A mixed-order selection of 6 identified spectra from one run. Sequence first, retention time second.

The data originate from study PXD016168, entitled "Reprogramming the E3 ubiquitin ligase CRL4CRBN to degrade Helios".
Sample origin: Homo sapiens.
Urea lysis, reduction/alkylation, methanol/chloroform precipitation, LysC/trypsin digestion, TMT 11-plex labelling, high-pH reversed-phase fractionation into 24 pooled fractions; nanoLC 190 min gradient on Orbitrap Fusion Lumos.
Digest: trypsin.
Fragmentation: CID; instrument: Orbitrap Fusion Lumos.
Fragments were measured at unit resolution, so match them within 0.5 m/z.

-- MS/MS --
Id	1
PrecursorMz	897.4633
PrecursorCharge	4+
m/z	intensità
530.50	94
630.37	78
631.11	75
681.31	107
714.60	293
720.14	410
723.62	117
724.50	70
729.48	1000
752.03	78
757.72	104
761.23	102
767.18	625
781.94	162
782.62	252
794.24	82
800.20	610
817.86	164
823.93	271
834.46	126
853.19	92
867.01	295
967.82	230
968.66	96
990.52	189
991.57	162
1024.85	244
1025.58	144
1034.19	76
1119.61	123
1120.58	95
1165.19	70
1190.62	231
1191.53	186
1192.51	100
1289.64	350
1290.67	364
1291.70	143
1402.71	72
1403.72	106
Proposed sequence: (tmt)-K(tmt)LTEESLTSDAANDNHIVAEGVSEESLNR
Assignment confidence: 0.99
Competing matches: nothing close
Assignments:
- 530.50: b5²⁺
- 630.37: b7²⁺
- 729.48: b16³⁺ or y6-H2O
- 767.18: b17³⁺
- 781.94: b10²⁺
- 800.20: b18³⁺
- 834.46: y7
- 853.19: b12²⁺
- 967.82: b14²⁺
- 990.52: y9
- 1024.85: b15²⁺
- 1119.61: y10
- 1120.58: y10 13C
- 1190.62: y11
- 1191.53: y11 13C
- 1289.64: y12
- 1290.67: b20-H2O²⁺ or b20-NH3²⁺
- 1402.71: y13
Retention time: 104.4 min

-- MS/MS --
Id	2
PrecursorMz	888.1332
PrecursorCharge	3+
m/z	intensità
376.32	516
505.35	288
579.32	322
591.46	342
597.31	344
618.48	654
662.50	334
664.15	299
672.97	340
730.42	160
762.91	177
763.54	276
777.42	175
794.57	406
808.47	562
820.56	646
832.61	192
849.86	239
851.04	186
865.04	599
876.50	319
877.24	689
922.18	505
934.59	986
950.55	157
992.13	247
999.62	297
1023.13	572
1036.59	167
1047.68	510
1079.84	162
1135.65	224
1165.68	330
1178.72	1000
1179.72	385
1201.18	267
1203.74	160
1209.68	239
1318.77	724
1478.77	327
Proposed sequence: (tmt)-FQLPGNIGFDC(cam)HLNGTASQK(tmt)
Assignment confidence: 0.99
Competing matches: nothing close
Assignments:
- 376.32: y1
- 505.35: b2
- 591.46: y3
- 618.48: b3
- 662.50: y4
- 664.15: y10-H2O²⁺
- 672.97: y10²⁺
- 730.42: y11²⁺
- 762.91: y19³⁺
- 763.54: y5
- 808.47: b12²⁺
- 820.56: y6
- 832.61: y13²⁺
- 865.04: b13²⁺
- 922.18: b14²⁺
- 934.59: y7
- 950.55: b15²⁺
- 992.13: b16-H2O²⁺
- 999.62: b7
- 1023.13: y17²⁺
- 1036.59: b17²⁺
- 1047.68: y8
- 1079.84: y18²⁺
- 1203.74: b9
- 1318.77: b10
- 1478.77: b11
Retention time: 154.0 min

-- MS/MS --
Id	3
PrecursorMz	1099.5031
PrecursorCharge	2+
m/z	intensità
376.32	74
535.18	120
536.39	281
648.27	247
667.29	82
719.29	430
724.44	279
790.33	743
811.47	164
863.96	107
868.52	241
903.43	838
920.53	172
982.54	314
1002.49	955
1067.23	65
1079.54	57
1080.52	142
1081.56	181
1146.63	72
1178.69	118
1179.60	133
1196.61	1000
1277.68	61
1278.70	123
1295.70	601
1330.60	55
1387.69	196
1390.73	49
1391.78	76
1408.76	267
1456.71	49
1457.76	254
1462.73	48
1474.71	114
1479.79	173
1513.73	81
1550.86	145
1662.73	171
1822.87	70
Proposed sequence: (ac)-M(ox)DDDIAALVVDNGSGMC(cam)K(tmt)
Assignment confidence: 0.99
Competing matches: nothing close
Assignments:
- 376.32: y1
- 535.18: b4
- 536.39: y2
- 648.27: b5
- 667.29: y3
- 719.29: b6
- 724.44: y4
- 790.33: b7
- 811.47: y5
- 868.52: y6
- 903.43: b8
- 982.54: y7
- 1002.49: b9
- 1079.54: y8-H2O
- 1080.52: y8-NH3
- 1178.69: y9-H2O
- 1179.60: y9-NH3
- 1196.61: y9
- 1277.68: y10-H2O
- 1278.70: y10-NH3
- 1295.70: y10
- 1330.60: b12
- 1387.69: b13
- 1390.73: y11-H2O
- 1391.78: y11-NH3
- 1408.76: y11
- 1456.71: b14-H2O
- 1457.76: b14-NH3
- 1462.73: y12-NH3
- 1474.71: b14
- 1479.79: y12
- 1513.73: b15-H2O
- 1550.86: y13
- 1662.73: b16
- 1822.87: b17
Retention time: 178.6 min

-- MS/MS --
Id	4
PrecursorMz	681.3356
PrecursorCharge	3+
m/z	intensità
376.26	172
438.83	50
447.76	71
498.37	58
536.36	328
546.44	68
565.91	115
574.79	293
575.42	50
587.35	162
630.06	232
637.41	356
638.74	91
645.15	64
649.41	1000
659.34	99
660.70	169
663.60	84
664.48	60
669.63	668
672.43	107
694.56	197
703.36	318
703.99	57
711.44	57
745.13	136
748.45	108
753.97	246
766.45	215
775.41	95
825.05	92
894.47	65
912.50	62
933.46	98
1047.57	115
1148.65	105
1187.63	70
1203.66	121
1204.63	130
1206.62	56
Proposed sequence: (tmt)-VSIC(cam)DENTQETC(cam)K(tmt)
Assignment confidence: 0.99
Competing matches: nothing close
Assignments:
- 376.26: y1
- 447.76: y5²⁺
- 498.37: y6²⁺
- 536.36: y2
- 546.44: y7-H2O²⁺
- 565.91: b8-H2O²⁺
- 574.79: b8²⁺
- 630.06: b9-H2O²⁺
- 637.41: y3
- 638.74: b9²⁺
- 672.43: b4-NH3
- 694.56: b10-H2O²⁺
- 703.36: b10²⁺
- 745.13: b11-H2O²⁺
- 748.45: y4-H2O or y10-H2O²⁺
- 753.97: b11²⁺
- 766.45: y4
- 825.05: b12-H2O²⁺
- 894.47: y5
- 933.46: b6
- 1047.57: b7
- 1148.65: b8
Retention time: 46.8 min

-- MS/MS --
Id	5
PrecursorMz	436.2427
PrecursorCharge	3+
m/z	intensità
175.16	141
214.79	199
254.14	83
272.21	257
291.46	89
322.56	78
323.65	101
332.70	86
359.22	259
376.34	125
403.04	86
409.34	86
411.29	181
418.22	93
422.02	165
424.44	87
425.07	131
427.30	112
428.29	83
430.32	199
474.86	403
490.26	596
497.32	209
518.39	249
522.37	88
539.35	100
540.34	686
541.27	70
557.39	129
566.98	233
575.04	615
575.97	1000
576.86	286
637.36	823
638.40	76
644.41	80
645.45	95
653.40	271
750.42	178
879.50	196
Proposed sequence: (tmt)-EMFLERPR
Assignment confidence: 0.99
Competing matches: nothing close
Assignments:
- 175.16: y1
- 214.79: y3²⁺
- 272.21: y2
- 359.22: b1
- 409.34: y6²⁺
- 411.29: y3-NH3
- 428.29: y3
- 430.32: prec-H2O³⁺
- 474.86: y7²⁺
- 490.26: b2
- 518.39: b6²⁺
- 539.35: y4-H2O
- 540.34: y4-NH3
- 541.27: y4-NH3 13C
- 557.39: y4
- 566.98: b7²⁺
- 637.36: b3
- 638.40: b3 13C
- 653.40: y5-NH3
- 750.42: b4
- 879.50: b5
Retention time: 48.2 min

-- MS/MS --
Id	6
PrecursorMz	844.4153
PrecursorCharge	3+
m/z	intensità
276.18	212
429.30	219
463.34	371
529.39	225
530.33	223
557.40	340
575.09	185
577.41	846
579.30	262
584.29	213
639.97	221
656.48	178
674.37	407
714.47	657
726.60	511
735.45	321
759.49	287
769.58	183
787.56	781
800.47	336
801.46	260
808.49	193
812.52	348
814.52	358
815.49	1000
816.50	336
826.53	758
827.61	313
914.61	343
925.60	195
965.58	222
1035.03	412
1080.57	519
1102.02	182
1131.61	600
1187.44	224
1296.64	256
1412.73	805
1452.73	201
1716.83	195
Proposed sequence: (tmt)-VNYETEDSESSFVTHNSK(tmt)
Assignment confidence: 0.99
Competing matches: nothing close
Assignments:
- 463.34: y2
- 575.09: y8²⁺
- 577.41: y3
- 584.29: b8²⁺
- 639.97: b9-H2O²⁺
- 714.47: y4
- 726.60: y11²⁺
- 735.45: b4
- 800.47: b12-H2O²⁺
- 808.49: a5
- 815.49: y5
- 816.50: y5 13C
- 914.61: y6
- 965.58: b6
- 1035.03: b16²⁺
- 1080.57: b7
- 1102.02: y17²⁺
- 1131.61: y8-NH3
- 1296.64: b9
- 1452.73: b11-H2O
- 1716.83: b13
Retention time: 58.0 min